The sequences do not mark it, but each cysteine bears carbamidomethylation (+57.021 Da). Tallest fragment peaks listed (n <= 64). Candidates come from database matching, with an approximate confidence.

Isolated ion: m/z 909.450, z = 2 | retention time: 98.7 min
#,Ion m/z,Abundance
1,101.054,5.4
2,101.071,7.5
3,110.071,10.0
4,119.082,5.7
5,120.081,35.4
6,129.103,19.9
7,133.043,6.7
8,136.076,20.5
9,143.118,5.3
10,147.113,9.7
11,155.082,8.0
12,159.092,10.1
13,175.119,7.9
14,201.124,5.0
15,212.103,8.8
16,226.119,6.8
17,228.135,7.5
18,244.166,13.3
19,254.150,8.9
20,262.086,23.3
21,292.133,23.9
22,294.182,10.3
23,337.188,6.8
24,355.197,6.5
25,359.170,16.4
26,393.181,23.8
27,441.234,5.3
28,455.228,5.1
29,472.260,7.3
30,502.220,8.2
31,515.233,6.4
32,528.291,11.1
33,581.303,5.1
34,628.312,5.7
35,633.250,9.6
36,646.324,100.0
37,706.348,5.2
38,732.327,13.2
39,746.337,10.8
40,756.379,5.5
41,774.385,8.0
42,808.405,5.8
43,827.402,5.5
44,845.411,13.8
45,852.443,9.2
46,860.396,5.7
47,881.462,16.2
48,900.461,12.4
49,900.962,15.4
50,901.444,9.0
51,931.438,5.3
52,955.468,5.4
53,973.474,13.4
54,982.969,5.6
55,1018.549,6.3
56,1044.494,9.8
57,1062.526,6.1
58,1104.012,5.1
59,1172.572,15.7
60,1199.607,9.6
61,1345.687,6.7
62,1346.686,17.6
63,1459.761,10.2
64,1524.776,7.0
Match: ISGEDLMVQAQPGVTCL, confident
Chemical formula: C76H128N20O27S2 | Share of listed intensity explained: 40% | Backbone bonds with an ion: 9 of 16 | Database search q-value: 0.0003 | Neutral mass: 1816.885 Da | Peptide ends: one end was not made by the enzyme
Marked peaks: y6 (646.324), y2 (292.133), y3 (393.181), b11 (1172.572), b8 (845.411), b9 (973.474), b7 (746.337), b10 (1044.494), internal-PGV (254.150), b5 (502.220), y7 (774.385), imm. Q (101.071), internal-LMVQ (472.260), imm. C(cam) (133.043), internal-PGVT (355.197), internal-PGVTC (515.233), y6-H2O (628.312), b8-H2O (827.402), y7-H2O (756.379), b9-H2O (955.468), b2 (201.124)

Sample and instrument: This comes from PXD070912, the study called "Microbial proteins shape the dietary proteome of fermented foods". Sample details: material: tempeh; extract: SDS lysate, S-Trap tryptic peptides. Proteins were proteolysed with trypsin. Spectra from Orbitrap Exploris 480, fragmentation method HCD.